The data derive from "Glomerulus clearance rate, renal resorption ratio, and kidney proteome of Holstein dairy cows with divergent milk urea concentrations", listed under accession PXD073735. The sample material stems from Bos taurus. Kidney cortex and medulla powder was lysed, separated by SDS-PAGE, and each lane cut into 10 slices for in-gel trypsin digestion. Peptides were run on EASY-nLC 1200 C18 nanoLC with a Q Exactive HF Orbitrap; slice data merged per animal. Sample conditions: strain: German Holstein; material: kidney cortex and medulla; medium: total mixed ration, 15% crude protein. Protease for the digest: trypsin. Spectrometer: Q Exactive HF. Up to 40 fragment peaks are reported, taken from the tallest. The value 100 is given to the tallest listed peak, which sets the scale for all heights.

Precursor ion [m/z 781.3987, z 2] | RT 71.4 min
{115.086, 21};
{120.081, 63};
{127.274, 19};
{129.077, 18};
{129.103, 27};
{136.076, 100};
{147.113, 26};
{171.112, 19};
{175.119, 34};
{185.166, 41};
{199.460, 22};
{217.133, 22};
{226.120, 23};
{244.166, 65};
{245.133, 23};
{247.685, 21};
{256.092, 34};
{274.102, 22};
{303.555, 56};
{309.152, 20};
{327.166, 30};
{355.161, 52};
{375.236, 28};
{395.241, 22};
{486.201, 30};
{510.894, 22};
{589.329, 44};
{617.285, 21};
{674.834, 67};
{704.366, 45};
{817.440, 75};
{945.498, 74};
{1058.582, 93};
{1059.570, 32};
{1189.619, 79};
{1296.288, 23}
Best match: EGSVMLQIDVDTVR (high)
Modifications: none; Elemental formula: C65H112N18O24S; Monoisotopic mass: 1560.7818 Da; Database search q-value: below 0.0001; Species: Bos taurus; Residues the ladder does not order: E1-S3, V10-D11, T12-V13
Assignments: 175.119 y1, 375.236 y3, 589.329 y5, 704.366 y6, 817.440 y7, 945.498 y8, 1058.582 y9, 1189.619 y10, 274.102 b3, 617.285 b6, 256.092 b3-H2O, 355.161 b4-H2O, 486.201 b5-H2O, 245.133 internal ML